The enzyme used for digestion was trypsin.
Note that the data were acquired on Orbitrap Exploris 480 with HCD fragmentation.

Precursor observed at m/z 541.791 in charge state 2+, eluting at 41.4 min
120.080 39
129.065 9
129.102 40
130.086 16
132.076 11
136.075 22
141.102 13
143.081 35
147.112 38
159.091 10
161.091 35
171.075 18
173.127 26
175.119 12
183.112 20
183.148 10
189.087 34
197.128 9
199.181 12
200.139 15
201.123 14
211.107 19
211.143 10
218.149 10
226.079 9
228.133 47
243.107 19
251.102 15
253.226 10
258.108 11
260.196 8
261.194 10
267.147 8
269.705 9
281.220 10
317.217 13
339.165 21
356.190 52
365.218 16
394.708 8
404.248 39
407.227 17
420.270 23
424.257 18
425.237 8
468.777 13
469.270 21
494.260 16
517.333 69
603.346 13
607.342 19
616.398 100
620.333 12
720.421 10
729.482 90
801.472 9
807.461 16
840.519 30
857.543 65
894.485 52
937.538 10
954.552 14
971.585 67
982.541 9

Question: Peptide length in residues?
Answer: It contains 10 residues.

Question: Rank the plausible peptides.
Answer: STSSLLEFAK
P(correct): 0.99

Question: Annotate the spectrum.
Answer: y1 147.112 | y2 218.149 | y3 365.218 | y4 494.260 | y5 607.342 | y6 720.421 | y7 807.461 | y8 894.485 | b2 189.087 | y1-H2O 129.102 | y1-NH3 130.086 | y2-H2O 200.139 | y2-NH3 201.123 | b2-H2O 171.075 | b3-H2O 258.108 | a2 161.091 | imm. F 120.080